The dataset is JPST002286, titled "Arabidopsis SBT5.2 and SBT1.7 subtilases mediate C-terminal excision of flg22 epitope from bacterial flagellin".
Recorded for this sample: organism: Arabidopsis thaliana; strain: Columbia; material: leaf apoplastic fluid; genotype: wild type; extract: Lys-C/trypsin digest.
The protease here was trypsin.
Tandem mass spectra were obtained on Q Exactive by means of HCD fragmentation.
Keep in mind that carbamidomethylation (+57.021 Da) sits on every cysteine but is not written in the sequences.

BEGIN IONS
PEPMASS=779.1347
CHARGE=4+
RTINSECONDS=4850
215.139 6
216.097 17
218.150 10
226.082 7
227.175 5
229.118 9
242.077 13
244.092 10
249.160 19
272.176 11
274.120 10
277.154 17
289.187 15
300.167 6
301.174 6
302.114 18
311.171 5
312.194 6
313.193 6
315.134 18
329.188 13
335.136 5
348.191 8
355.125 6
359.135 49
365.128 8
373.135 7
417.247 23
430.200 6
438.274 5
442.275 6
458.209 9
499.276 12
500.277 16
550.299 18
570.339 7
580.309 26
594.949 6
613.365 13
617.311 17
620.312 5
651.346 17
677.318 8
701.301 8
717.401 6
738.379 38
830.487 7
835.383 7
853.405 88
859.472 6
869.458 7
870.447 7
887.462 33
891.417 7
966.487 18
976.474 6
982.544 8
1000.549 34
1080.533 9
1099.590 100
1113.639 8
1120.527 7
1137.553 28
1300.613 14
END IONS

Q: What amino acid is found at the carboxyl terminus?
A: Lysine [K].

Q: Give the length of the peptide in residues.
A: 30 residues.

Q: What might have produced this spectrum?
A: LYASQGGPIILSQIENEYGNIDSAYGAAAK
Assignment confidence: 90%
Next best: -

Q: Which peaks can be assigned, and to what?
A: internal SQ (216.097) | y2 (218.150) | internal EN-H2O (226.082) | internal II (227.175) | internal ID (229.118) | internal EN (244.092) | a2 (249.160) | b2 (277.154) | y3 (289.187) | internal YGN (335.136) | b3 (348.191) | internal ENE-H2O (355.125) | internal ENE (373.135) | y5 (417.247) | y6 (580.309) | y7 (651.346) | y8 (738.379) | y9 (853.405) | a9 (859.472) | b9-H2O (869.458) | b9 (887.462) | y10 (966.487) | b10-H2O (982.544) | b10 (1000.549) | y11 (1080.533) | b11 (1113.639) | y12-NH3 (1120.527) | y12 (1137.553) | y13 (1300.613)